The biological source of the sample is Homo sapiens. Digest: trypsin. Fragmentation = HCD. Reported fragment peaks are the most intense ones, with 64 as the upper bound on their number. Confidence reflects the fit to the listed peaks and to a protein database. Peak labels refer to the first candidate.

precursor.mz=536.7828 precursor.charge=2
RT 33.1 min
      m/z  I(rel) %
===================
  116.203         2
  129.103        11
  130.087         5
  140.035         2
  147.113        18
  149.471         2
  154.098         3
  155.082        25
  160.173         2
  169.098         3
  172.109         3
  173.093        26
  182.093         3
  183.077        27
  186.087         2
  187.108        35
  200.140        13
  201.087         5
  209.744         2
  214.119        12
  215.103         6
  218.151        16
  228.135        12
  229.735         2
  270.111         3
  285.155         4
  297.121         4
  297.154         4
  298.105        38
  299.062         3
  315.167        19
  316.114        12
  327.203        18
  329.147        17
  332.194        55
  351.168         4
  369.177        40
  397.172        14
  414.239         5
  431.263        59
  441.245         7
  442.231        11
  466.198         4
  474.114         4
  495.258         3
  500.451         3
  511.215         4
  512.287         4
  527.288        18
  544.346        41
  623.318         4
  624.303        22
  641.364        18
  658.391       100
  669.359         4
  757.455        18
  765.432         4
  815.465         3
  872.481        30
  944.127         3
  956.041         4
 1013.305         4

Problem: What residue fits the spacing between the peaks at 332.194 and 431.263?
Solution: A gap of 99.069 fits valine (V), residue mass 99.068.

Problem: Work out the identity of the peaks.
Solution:
147.113  y1 +K
218.151  y2 +A
332.194  y3 +N
431.263  y4 +V
544.346  y5 +L
658.391  y6 +N
757.455  y7 +V
872.481  y8 +D
201.087  b2 +Q[Deamidated]A
316.114  b3 +D
129.103  y1-H2O
130.087  y1-NH3
200.140  y2-H2O
315.167  y3-NH3
414.239  y4-NH3
641.364  y6-NH3
183.077  b2-H2O
298.105  b3-H2O
397.172  b4-H2O
511.215  b5-H2O
624.303  b6-H2O
173.093  a2
186.087  int(NA)
187.108  int(DV-CO)
214.119  int(VN)
215.103  int(DV)
228.135  int(NL)
285.155  int(VNA)
327.203  int(VNL)
329.147  int(DVN)
441.245  int(NLVN)
442.231  int(DVNL)

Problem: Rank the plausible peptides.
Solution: Q[Deamidated]ADVNLVNAK (0.90)

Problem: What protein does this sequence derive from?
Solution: D-3-phosphoglycerate dehydrogenase (PHGDH, O43175), residues 385 to 394.

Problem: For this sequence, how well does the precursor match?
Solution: -4.6 ppm, based on a calculated m/z of 536.7853.

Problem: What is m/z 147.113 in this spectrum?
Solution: Ion y1 is the peak at m/z 147.113: the last residue (K), charge 1+.